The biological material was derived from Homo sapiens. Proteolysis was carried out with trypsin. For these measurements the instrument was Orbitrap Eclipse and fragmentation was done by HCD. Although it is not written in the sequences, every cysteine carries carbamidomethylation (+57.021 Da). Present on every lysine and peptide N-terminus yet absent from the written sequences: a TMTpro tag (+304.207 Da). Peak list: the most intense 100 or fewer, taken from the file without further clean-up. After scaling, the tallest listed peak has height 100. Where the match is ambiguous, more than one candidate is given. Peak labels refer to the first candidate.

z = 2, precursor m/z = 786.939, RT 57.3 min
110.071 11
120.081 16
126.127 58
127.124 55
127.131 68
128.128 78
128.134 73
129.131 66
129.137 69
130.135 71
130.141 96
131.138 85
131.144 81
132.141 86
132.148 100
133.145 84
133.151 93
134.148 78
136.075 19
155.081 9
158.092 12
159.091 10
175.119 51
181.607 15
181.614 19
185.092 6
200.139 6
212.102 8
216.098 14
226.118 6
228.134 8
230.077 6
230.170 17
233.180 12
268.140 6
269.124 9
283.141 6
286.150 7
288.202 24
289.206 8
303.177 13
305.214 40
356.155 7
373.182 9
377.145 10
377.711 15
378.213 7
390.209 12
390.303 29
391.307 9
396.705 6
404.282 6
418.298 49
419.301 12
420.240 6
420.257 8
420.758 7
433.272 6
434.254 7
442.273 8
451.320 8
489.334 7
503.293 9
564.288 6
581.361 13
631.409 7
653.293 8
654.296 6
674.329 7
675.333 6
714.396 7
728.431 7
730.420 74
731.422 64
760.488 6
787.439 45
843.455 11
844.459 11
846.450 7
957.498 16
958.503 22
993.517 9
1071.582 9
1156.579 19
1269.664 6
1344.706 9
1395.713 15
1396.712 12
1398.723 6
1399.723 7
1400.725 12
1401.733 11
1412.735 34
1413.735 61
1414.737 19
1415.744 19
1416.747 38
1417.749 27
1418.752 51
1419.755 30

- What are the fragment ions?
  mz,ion
175.119,y1
303.177,y2
390.209,y3
503.293,y4
730.420,y6
418.298,b1
581.361,b2
728.431,b3
843.455,b4
957.498,b5
158.092,y1-NH3
286.150,y2-NH3
373.182,y3-NH3
390.303,a1
377.145,internal FDN
120.081,Imm-F
136.075,Imm-Y
305.214,tag ion
126.127,reporter ion
127.124,reporter ion
127.131,reporter ion
128.128,reporter ion
128.134,reporter ion
129.131,reporter ion
129.137,reporter ion
130.135,reporter ion
130.141,reporter ion
131.138,reporter ion
131.144,reporter ion
132.141,reporter ion
132.148,reporter ion
133.145,reporter ion
133.151,reporter ion
134.148,reporter ion
391.307,a1 isotope
419.301,b1 isotope
731.422,y6 isotope
844.459,b4 isotope

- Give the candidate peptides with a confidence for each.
  LYFDNLLSQR (prob. 0.99)

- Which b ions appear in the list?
  b1, b2, b3, b4 and b5.